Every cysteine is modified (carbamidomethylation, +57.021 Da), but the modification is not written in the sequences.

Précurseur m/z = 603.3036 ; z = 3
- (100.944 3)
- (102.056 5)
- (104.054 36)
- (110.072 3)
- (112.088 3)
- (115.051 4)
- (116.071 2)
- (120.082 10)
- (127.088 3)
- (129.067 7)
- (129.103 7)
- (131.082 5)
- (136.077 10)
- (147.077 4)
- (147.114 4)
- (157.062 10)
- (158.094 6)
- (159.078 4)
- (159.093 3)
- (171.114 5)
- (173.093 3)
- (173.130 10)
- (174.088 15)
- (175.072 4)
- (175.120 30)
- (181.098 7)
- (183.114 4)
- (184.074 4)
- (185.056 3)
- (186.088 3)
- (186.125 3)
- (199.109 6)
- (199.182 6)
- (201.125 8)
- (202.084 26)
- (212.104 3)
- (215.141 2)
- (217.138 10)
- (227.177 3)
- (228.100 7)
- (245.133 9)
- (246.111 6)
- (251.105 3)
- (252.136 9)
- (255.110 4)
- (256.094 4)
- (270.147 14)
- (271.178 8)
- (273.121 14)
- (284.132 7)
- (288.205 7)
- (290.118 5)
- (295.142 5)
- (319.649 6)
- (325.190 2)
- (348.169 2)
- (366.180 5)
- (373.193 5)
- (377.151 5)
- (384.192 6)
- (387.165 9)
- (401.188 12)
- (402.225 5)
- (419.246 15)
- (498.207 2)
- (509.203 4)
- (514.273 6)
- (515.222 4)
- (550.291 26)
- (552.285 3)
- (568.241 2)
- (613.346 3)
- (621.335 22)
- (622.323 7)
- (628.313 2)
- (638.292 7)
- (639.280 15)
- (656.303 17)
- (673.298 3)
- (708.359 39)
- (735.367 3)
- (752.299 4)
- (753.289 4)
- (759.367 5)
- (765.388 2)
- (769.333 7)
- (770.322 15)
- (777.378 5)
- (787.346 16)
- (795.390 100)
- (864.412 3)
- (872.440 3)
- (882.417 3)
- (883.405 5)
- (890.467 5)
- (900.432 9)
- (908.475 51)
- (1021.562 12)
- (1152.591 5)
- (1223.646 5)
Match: NSANPTAMILSSAMMLR (0.99)
Mods: none
Formula: C74H130N22O24S3
Theoretical neutral mass: 1806.8790 Da
Precursor error: +5.5 ppm
Backbone bonds with an ion: 13 of 16
Protein match: Isocitrate dehydrogenase [NAD] subunit 1, mitochondrial (IDH1, A0A1D8PEM5)
Protein positions: 301-317
Species: Candida albicans
Neutral mass: 1806.889 Da
Order not fixed by the main ion series: N1-S2, P5-T6, S12-A13
Peak identities:
m/z 104.054: imm M
m/z 112.088: imm R-NH3
m/z 131.082: int. SA-CO
m/z 147.077: int. SS-CO
m/z 157.062: int. SS-H2O
m/z 158.094: y1-NH3
m/z 159.078: int. SA
m/z 171.114: int. PT-CO
m/z 173.093: int. TA
m/z 173.130: int. LS-CO
m/z 174.088: a2
m/z 175.072: int. SS
m/z 175.120: y1
m/z 181.098: int. PT-H2O
m/z 183.114: int. LS-H2O
m/z 184.074: b2-H2O
m/z 185.056: b2-NH3
m/z 186.088: int. AN
m/z 199.109: int. PT
m/z 199.182: int. IL-CO
m/z 201.125: int. LS
m/z 202.084: b2
m/z 212.104: int. NP
m/z 217.138: int. MI-CO
m/z 227.177: int. IL
m/z 228.100: int. SSA-H2O
m/z 245.133: int. MI
m/z 246.111: int. SSA
m/z 252.136: int. PTA-H2O
m/z 255.110: b3-H2O
m/z 256.094: b3-NH3
m/z 270.147: int. PTA
m/z 271.178: y2-NH3
m/z 273.121: b3
m/z 288.205: y2
m/z 290.118: int. SAM
m/z 377.151: int. SSAM
m/z 384.192: int. ANPT
m/z 387.165: b4
m/z 401.188: int. PTAM
m/z 419.246: y3
m/z 514.273: int. PTAMI
m/z 550.291: y4
m/z 568.241: b6-NH3
m/z 628.313: a7
m/z 638.292: b7-H2O
m/z 639.280: b7-NH3
m/z 656.303: b7
m/z 708.359: y6
m/z 769.333: b8-H2O
m/z 770.322: b8-NH3
m/z 777.378: y7-H2O
m/z 787.346: b8
m/z 795.390: y7
m/z 872.440: a9
m/z 882.417: b9-H2O
m/z 883.405: b9-NH3
m/z 890.467: y8-H2O
m/z 900.432: b9
m/z 908.475: y8
m/z 1021.562: y9
m/z 1152.591: y10
m/z 1223.646: y11

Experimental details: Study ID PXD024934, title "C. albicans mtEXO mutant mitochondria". Source species: Candida albicans. Sample details: material: isolated mitochondria; extract: FASP trypsin digest. Digest: trypsin. Fragment spectra were generated by HCD and measured on LTQ Orbitrap Elite.